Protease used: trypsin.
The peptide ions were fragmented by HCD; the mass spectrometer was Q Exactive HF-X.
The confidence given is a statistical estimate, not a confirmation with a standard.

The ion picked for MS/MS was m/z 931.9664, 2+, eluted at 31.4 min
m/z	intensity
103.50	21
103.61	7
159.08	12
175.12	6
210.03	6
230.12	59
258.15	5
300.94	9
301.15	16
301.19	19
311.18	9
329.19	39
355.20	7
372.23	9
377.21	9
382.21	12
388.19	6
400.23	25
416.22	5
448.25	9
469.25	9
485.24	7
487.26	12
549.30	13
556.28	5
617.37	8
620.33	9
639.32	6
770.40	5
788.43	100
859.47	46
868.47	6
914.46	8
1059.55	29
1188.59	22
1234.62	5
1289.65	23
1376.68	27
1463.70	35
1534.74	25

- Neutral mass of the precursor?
  The expression (m/z − 1.00728) × 2 evaluates to 1861.918 Da.

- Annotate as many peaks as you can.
  377.21 is y3; 448.25 is y4; 549.30 is y5; 620.33 is y6; 788.43 is y8; 859.47 is y9; 1059.55 is y11; 1188.59 is y12; 1289.65 is y13; 1376.68 is y14; 1463.70 is y15; 1534.74 is y16; 159.08 is b2; 230.12 is b3; 329.19 is b4; 400.23 is b5; 487.26 is b6; 258.15 is y2-H2O; 311.18 is b4-H2O; 382.21 is b5-H2O; 469.25 is b6-H2O; 556.28 is b7-H2O; 301.19 is a4; 372.23 is a5

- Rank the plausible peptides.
  SAAVASSTEEAAPAATATEK - 99%

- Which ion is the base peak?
  Identity of m/z 788.43: y8 - the last 8 residues (PAATATEK), charge 1+.

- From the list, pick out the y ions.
  y3, y4, y5, y6, y8, y9, y11, y12, y13, y14, y15 and y16.

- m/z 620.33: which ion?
  Peak m/z 620.33 -> y6: the last 6 residues (ATATEK), charge 1+.